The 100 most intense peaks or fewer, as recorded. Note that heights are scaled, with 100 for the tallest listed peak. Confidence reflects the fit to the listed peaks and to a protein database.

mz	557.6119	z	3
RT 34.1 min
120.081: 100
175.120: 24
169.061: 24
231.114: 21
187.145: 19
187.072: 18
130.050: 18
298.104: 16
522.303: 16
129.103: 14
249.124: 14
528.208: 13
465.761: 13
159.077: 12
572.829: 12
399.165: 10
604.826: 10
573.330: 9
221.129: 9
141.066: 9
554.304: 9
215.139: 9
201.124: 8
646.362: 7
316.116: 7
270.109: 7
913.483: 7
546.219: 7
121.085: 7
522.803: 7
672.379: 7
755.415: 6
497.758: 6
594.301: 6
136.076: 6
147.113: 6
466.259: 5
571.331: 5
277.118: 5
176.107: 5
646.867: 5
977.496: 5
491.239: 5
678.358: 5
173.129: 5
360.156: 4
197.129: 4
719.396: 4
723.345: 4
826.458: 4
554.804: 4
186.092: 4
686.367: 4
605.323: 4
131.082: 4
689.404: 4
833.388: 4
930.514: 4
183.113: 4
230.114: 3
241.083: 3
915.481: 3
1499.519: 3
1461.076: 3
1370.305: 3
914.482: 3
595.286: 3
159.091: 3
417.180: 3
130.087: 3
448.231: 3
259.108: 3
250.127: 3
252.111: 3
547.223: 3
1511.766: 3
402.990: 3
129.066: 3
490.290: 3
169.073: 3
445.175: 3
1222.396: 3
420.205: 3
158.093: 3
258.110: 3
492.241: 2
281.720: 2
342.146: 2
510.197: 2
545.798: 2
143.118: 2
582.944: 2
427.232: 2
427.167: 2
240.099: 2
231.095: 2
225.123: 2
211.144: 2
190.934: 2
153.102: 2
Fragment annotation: y1 (175.120); y6 (689.404); y9++ (497.758); y10++ (554.304); y11++ (604.826); y12++ (678.358); b2 (187.072); b3 (316.116); y1-NH3 (158.093); y5-NH3 (571.331); y6-NH3 (672.379); y9-CH4SO (930.514); y9-NH3 (977.496); y9-CH4SO++ (465.761); y10-CH4SO++ (522.303); y10-NH3++ (545.798); y11-CH4SO++ (572.829); y12-CH4SO++ (646.362); b2-H2O (169.061); b3-H2O (298.104); b4-H2O (445.175); b5-H2O (546.219); a2 (159.077); LS-CO internal (173.129); LS-H2O internal (183.113); TL-CO internal (187.145); TL-H2O internal (197.129); LS internal (201.124); TL internal (215.139); FT-CO internal (221.129); FT-H2O internal (231.114); FT internal (249.124); EF-H2O internal (259.108); EF internal (277.118); F immonium (120.081); F immonium M+1 (121.085); FT internal M+1 (250.127); y9-CH4SO++ M+1 (466.259); y10-CH4SO++ M+1 (522.803); b5-H2O M+1 (547.223); y10++ M+1 (554.804); y11-CH4SO++ M+1 (573.330); y11++ M+1 (605.323); y12-CH4SO++ M+1 (646.867)
Match: EGEFTLSAM(ox)TSGIRR
Match confidence: 99%
Alternative assignments: none close
Modifications: oxidation on M9 | Bond coverage: 7 of 14 | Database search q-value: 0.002 | Source protein: Myosin phosphatase Rho-interacting protein (MPRIP, Q6WCQ1) | Species: Homo sapiens | Residues the ladder does not order: E1-G2, S7-M9, T10-R14

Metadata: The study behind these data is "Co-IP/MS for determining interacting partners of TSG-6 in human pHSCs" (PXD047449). Sample from Homo sapiens. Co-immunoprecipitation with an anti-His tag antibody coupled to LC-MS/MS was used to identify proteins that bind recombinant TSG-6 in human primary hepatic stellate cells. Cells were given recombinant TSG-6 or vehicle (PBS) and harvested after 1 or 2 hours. The sample: material: primary hepatic stellate cells; treatment: vehicle (PBS); time: 2 h; extract: anti-His tag co-immunoprecipitation. The digestion used trypsin. MS/MS on Orbitrap Fusion, fragmentation by HCD.